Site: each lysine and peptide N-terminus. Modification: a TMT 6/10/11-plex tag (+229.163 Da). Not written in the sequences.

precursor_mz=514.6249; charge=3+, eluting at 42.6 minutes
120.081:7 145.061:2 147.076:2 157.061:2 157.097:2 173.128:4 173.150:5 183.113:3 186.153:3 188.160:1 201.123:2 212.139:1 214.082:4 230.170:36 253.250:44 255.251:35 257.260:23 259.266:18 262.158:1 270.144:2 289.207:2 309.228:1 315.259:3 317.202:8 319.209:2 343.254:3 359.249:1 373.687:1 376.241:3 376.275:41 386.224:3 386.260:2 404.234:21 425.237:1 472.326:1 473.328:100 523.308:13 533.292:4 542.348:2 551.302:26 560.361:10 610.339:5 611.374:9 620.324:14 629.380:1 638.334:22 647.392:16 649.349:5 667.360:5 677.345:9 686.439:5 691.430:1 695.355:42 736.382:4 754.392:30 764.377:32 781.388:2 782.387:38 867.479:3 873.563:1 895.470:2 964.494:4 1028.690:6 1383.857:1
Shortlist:
1. SSFSGSLSSPK (99%)
Mods: only the fixed ones
Monoisotopic mass: 1540.8503 Da
Mass error: +1.7 ppm
Matched intensity: 73%
Observed mass: 1540.853 Da
Stretches of unproven order: none
Annotation: 120.081 imm F | 145.061 internal SG | 173.128 internal SL-CO | 183.113 internal SL-H2O | 201.123 internal SL | 230.170 whole tag | 289.207 a1 | 317.202 b1 | 359.249 y1-NH3 | 376.241 a2 | 376.275 y1 | 386.224 b2-H2O | 404.234 b2 | 473.328 y2 | 523.308 a3 | 533.292 b3-H2O | 542.348 y3-H2O | 551.302 b3 | 560.361 y3 | 610.339 a4 | 620.324 b4-H2O | 629.380 y4-H2O | 638.334 b4 | 647.392 y4 | 667.360 a5 | 677.345 b5-H2O | 695.355 b5 | 754.392 a6 | 764.377 b6-H2O | 782.387 b6 | 867.479 a7 | 895.470 b7 | 964.494 b8-H2O

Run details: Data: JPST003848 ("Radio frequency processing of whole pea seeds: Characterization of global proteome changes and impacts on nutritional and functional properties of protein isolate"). Taxonomy: Lathyrus oleraceus subsp. oleraceus. Sample conditions: material: seed protein isolate. The proteins had been digested by trypsin. The instrument in this experiment was Q Exactive.